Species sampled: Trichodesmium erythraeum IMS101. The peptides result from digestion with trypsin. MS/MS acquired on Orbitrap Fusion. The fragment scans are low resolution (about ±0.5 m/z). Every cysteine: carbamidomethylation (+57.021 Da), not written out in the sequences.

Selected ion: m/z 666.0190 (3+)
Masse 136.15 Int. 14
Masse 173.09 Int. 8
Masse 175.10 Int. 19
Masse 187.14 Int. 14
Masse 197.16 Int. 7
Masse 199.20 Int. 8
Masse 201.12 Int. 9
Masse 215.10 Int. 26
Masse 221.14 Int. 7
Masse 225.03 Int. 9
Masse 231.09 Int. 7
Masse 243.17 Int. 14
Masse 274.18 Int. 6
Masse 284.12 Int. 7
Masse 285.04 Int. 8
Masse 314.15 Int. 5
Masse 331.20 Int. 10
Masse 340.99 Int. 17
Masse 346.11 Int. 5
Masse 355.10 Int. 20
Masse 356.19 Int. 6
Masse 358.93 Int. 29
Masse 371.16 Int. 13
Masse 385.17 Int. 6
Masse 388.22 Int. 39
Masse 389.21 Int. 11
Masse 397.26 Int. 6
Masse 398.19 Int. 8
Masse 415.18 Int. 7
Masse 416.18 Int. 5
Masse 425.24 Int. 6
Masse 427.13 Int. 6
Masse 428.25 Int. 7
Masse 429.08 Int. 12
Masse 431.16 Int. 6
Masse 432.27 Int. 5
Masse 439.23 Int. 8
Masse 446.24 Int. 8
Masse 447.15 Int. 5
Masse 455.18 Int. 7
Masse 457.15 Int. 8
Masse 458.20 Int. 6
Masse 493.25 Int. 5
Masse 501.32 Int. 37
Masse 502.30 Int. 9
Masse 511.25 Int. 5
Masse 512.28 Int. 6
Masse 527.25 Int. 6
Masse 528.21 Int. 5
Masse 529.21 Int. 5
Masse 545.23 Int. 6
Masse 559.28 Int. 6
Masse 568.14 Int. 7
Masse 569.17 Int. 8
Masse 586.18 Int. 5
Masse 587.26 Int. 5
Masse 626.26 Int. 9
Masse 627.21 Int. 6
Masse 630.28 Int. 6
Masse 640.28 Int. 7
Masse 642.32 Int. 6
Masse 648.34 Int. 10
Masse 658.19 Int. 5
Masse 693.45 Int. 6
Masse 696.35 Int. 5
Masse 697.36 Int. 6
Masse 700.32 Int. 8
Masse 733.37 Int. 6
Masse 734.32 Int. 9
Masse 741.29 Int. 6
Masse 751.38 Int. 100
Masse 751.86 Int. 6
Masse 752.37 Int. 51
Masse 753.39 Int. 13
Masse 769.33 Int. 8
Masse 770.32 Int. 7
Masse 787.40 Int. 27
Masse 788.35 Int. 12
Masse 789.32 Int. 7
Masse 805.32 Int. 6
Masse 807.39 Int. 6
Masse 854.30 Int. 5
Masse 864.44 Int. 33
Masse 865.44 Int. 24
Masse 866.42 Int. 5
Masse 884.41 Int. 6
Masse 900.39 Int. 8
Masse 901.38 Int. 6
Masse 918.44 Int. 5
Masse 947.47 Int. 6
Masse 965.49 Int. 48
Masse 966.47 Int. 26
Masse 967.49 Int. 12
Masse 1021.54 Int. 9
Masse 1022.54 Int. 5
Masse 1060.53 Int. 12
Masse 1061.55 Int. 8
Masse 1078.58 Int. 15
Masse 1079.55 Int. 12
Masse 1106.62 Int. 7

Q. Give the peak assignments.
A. {"y_7": 751.38, "y_9": 965.49, "y_4": 388.22, "y_5": 501.32, "y_8": 864.44, "b_8-H2O": 787.40, "a_2": 215.10, "y_9 M+1": 966.47, "y_1": 175.10, "y_10": 1078.58, "immonium Y": 136.15, "b_2": 243.17, "y_4-NH3": 371.16, "y_10 M+1": 1079.55, "b_8-H2O M+1": 788.35, "y_4 M+1": 389.21, "y_3": 331.20, "b_2-H2O": 225.03, "y_7-NH3": 734.32, "y_5 M+1": 502.30, "b_9-H2O": 900.39, "b_7-H2O": 700.32, "b_4-H2O": 457.15, "b_8": 805.32, "y_7-H2O": 733.37, "y_2": 274.18, "y_3-NH3": 314.15, "b_9": 918.44, "a_3": 346.11}

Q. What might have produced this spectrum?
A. ELMTEGGSILTLSYLGGVR (very high)

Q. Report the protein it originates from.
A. Enoyl-[acyl-carrier-protein] reductase [NADH] (fabI, Q93DR0), residues 135 to 153.

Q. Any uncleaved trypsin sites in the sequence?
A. No site was missed.

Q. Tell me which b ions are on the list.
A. b2, b8 and b9.

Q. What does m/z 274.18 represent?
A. Identity of m/z 274.18: y_2 - the last 2 residues (VR), charge 1+.